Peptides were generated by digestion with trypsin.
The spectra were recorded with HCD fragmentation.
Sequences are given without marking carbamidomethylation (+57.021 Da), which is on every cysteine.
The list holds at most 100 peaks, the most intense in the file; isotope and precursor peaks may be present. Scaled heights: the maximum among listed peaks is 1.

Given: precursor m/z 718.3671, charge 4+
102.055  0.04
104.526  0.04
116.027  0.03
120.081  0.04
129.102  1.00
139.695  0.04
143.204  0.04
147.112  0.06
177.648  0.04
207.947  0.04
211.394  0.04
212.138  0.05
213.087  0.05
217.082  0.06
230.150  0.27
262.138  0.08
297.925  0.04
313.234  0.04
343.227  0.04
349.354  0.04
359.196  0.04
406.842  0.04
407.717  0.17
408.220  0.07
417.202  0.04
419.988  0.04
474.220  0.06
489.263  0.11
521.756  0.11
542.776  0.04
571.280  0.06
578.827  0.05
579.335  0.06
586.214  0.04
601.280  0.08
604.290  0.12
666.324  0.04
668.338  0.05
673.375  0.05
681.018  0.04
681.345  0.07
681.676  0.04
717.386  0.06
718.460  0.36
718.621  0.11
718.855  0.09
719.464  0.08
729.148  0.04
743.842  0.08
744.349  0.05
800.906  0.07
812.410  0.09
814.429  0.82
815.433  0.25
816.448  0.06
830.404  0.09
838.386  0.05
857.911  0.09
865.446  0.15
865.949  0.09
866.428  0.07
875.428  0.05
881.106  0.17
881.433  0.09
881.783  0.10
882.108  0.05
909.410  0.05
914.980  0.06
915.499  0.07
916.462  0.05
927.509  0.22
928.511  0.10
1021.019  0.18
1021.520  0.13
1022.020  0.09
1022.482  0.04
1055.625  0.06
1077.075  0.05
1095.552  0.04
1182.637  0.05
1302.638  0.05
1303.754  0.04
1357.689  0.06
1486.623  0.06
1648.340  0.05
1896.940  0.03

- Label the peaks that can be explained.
  147.112: y(1) +K | 262.138: y(2) +D | 489.263: y(5) +GGL | 604.290: y(6) +D | 814.429: y(8) +PL | 407.717: y(8)++ | 927.509: y(9) +L | 1055.625: y(10) +K | 578.827: y(11)++ +T | 865.446: y(16)++ | 914.980: y(17)++ +V | 1021.019: y(19)++ +PD | 681.018: y(19)+++ | 881.106: y(24)+++ | 230.150: b(2) +TK | 359.196: b(3) +E | 474.220: b(4) +D | 521.756: b(9)++ | 571.280: b(10)++ +V | 743.842: b(13)++ +SEE | 857.911: b(15)++ +LD | 129.102: y(1)-H2O | 212.138: b(2)-H2O | 812.410: b(7)-H2O | 213.087: int(PD) | 217.082: int(SE) | 102.055: immonium E | 408.220: y(8)++ isotope | 744.349: b(13)++ isotope | 815.433: y(8) isotope | 865.949: y(16)++ isotope | 881.433: y(24)+++ isotope | 928.511: y(9) isotope | 1021.520: y(19)++ isotope | 1022.020: y(19)++ 2nd isotope

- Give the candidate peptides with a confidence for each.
  TKEDVKEPDVSEELDTKLPLDGGLDK, probability 99%

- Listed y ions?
  y1, y2, y5, y6, y8, y9, y10, y11, y16, y17, y19 and y24.

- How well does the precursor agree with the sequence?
  Against the calculated m/z of 718.3684, the error is -1.8 ppm.

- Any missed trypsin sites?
  3, namely after K2, K6 and K17.